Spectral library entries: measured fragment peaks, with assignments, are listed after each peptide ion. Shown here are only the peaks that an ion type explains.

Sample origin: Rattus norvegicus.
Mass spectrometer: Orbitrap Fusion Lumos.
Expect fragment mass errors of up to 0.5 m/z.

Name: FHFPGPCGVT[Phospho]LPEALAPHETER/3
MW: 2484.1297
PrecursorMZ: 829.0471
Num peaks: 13
175.01 165 y1
285.15 999 b2
336.20 347 y5++
432.14 483 b3
768.39 757 y6
769.50 266 y6 isotope
823.29 156 precursor-H2O+++
839.23 326 y7
843.22 178 b8
952.34 244 y8
1023.53 149 y9
1249.56 709 y11
1250.57 323 y11 isotope
Confidence: 99%